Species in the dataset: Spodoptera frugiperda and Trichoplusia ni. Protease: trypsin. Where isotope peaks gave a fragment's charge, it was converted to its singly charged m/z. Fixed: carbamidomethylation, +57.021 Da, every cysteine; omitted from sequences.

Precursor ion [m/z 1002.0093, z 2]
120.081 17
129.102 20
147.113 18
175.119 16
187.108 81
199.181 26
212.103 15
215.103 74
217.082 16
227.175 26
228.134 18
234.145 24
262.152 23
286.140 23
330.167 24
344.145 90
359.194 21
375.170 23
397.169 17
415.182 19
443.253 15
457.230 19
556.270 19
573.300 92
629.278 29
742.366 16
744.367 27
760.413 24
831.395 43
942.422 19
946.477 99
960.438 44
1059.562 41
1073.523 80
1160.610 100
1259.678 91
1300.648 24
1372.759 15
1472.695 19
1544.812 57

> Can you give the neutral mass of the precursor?
2002.004 Da [(m/z − 1.00728) × 2].

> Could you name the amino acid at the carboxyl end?
Lysine, symbol K.

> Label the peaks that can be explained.
129.10: y1-H2O+
147.11: y1+
199.18: a2+
227.18: b2+
234.15: y2+
330.17: internal LSE
375.17: internal LM[+15.9949]N
443.25: b4+
556.27: y5-NH3+
573.30: y5+
744.37: y7+
831.40: y8+
942.42: y9-H2O+
960.44: y9+
1073.52: y10+
1300.65: y12+

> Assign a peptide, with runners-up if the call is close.
ILSELM[+15.9949]NIIESGNPNQSK
Match confidence: 0.99

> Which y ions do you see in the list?
y1, y2, y5, y7, y8, y9, y10 and y12.

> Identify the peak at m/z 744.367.
For m/z 744.367, the assignment is y7+: the last 7 residues (GNPNQSK), charge 1+.